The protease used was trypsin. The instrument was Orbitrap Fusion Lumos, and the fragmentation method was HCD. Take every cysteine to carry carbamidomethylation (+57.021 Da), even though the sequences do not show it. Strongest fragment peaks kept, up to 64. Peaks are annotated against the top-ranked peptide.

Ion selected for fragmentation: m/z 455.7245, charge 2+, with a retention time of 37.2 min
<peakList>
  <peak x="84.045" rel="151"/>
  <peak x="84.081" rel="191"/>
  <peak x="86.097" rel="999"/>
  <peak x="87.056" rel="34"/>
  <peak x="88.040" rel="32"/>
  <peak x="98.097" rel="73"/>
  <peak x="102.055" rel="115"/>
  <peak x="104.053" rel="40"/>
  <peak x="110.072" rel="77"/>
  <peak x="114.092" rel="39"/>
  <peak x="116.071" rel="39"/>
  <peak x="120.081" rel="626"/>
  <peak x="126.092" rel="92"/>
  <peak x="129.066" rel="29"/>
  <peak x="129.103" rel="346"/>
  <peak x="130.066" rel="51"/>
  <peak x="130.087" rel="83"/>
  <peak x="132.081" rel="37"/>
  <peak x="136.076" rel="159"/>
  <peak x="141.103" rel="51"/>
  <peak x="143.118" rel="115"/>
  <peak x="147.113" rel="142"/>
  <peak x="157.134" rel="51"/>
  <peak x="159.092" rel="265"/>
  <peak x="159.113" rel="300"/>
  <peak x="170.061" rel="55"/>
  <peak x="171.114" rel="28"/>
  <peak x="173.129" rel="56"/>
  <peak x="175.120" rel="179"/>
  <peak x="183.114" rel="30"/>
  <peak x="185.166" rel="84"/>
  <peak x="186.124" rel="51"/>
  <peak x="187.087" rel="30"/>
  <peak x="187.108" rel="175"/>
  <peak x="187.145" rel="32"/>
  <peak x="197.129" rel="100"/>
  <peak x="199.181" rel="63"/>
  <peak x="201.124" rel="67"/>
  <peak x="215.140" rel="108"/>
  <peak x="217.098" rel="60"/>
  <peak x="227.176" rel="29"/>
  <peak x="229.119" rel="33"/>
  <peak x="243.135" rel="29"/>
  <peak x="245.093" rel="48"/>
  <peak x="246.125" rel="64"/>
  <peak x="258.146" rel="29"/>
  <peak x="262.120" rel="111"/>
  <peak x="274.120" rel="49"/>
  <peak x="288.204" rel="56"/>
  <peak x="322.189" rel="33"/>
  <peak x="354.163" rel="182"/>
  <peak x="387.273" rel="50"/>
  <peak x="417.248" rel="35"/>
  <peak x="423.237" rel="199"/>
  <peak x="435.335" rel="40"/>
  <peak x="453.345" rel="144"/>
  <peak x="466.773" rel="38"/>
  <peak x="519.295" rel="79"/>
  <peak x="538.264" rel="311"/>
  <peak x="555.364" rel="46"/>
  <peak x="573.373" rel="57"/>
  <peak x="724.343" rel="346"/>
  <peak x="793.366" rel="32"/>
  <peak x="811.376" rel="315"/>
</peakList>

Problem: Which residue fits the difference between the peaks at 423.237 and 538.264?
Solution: The separation is 115.027, consistent with aspartate (D) at residue mass 115.027.

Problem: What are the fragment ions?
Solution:
mz,ion
175.120,y1 +R
322.189,y2 +F
423.237,y3 +T
538.264,y4 +D
724.343,y5 +W
811.376,y6 +S
187.108,b2 +VS
354.163,y5-NH3²⁺
793.366,y6-H2O
159.113,a2
88.040,imm D
120.081,imm F
159.092,imm W

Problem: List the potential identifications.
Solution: VSWDTFR - near certain